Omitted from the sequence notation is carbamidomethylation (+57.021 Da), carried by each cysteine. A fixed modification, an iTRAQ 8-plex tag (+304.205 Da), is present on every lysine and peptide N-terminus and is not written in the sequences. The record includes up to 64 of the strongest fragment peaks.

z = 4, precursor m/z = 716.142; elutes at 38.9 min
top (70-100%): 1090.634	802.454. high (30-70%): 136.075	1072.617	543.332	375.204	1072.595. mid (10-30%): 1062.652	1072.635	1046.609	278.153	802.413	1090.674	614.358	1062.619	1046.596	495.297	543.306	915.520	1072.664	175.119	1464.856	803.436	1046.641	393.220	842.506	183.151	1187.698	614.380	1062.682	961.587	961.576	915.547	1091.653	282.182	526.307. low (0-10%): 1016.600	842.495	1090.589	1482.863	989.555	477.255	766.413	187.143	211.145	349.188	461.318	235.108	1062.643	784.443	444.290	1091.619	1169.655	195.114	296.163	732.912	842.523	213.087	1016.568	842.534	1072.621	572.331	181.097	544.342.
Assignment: RPLGNFTPPPTYAETLSTAPLASR
Confidence: 99%
Elemental formula: C122[13C]7H205N34[15N]O38 | Calculated monoisotopic mass: 2860.5390 Da | Matched intensity: 47% | Source protein: Synaptopodin (SYNPO, A0ABI7YHV3) | Protein positions: 558-581 | Protein's organism: Felis catus | Neutral mass: 2860.539 Da
Fragment ions:
136.075	immonium Y
175.119	y1
278.153	int TPP-H2O
282.182	int APL
296.163	int TPP
393.220	y8-NH3^2
461.318	b1
495.297	b6^2
526.307	y5-NH3
543.332	y5
614.358	y6
732.912	b11-H2O^2
784.443	y8-H2O
802.454	y8
842.523	b5
915.520	y9
1016.568	y10
1062.643	a7
1072.621	b7-H2O
1090.634	b7
1169.655	b8-H2O
1187.698	b8
1464.856	b11-H2O
1482.863	b11

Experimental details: Sample species: Felis catus. Recorded for this sample: time: 7 days post-infection. Peptides were produced with trypsin as the protease. Source instrument: TripleTOF 5600.